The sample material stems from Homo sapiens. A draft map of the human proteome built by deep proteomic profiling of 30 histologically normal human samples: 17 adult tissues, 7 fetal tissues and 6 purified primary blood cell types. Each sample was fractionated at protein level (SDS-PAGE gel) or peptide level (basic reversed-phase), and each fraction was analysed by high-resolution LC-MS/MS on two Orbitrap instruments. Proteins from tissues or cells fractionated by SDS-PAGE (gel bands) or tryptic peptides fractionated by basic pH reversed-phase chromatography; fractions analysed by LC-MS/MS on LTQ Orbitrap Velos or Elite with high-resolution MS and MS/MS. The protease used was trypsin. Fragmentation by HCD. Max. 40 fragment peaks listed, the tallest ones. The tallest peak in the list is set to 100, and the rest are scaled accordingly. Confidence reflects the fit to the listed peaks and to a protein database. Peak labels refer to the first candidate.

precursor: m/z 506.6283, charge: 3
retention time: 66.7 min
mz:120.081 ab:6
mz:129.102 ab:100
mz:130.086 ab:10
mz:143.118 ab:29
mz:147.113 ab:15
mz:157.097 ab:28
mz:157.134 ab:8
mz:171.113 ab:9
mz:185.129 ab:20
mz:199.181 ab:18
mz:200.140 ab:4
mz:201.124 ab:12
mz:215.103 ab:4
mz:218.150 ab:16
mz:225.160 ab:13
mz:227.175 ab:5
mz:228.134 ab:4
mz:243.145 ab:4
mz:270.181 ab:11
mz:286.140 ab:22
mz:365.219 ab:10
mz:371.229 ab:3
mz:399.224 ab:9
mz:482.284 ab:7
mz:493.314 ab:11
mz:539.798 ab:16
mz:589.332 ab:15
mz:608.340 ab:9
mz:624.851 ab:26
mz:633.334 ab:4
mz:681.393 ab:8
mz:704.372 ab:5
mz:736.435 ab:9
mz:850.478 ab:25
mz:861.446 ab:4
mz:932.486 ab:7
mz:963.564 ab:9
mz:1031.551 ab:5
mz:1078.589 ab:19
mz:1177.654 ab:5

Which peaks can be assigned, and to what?
120.081  immonium F
129.102  a1
130.086  y1-NH3
143.118  internal-AV-CO
147.113  y1
157.097  b1
157.134  internal-IA-CO
171.113  internal-AV
185.129  internal-IA
200.140  y2-H2O
201.124  y2-NH3
215.103  internal-VD
218.150  y2
228.134  internal-IN
243.145  internal-NK
270.181  b2
286.140  internal-AVD
365.219  y3
399.224  internal-IAVD
482.284  y8++
493.314  y4
539.798  y9++
589.332  y10++
608.340  y5
624.851  y11++
681.393  y12++
736.435  y6
850.478  y7
963.564  y8
1078.589  y9
1177.654  y10

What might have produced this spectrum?
[Carbamyl]-IIAVDINKDKFAK [very strong]

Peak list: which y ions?
y1, y2, y3, y4, y5, y6, y7, y8, y9, y10, y11 and y12.